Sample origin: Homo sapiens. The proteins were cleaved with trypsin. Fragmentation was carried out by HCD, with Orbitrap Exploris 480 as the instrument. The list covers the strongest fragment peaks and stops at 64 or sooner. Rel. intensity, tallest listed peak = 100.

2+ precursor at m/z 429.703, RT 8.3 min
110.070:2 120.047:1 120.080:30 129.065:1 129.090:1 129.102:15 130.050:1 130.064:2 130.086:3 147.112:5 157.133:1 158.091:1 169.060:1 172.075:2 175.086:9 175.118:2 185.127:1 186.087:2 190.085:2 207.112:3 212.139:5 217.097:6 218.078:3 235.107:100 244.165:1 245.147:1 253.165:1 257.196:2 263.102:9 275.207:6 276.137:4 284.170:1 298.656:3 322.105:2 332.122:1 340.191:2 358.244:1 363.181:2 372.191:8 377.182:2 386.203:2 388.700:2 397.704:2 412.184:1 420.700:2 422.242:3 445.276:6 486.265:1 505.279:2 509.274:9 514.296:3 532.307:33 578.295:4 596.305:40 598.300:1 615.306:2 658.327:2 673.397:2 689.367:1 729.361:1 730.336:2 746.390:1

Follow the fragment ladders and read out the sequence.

The 2+ precursor at m/z 429.703 corresponds to a neutral mass of 857.391 Da.

y ions: C-terminus first, starting mass water plus a proton (19.018):
y1 147.112: +128.094 = K
y2 275.207: +128.095 = K
y3 422.242: +147.035 = M(+15.99)
y4 509.274: +87.032 = S
y5 596.305: +87.031 = S
Final y -> MH+: 262.09 = possibly D + F, or M + M (order not shown)

Partial sequence: <gap 262.09>SSM(ox)KK.

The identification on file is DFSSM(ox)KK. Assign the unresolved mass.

262.09 Da is DF, whose residues add up to 262.095.
The whole peptide comes to 857.395 Da, against 857.391 measured.

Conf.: confident, 99%
Ions assigned: 147.112 is y1 +K; 275.207 is y2 +K; 422.242 is y3 +M(ox); 509.274 is y4 +S; 596.305 is y5 +S; 298.656 is y5^2; 372.191 is y6^2 +F; 263.102 is b2 +DF; 129.102 is y1-H2O; 130.086 is y1-NH3; 257.196 is y2-H2O; 358.244 is y3-CH4SO; 445.276 is y4-CH4SO; 532.307 is y5-CH4SO; 578.295 is y5-H2O; 340.191 is y6-CH4SO^2; 363.181 is y6-H2O^2; 332.122 is b3-H2O; 235.107 is a2; 397.704 is parent-CH4SO^2; 420.700 is parent-H2O^2; 276.137 is M(ox)K internal; 322.105 is SSM(ox) internal; 120.080 is F immonium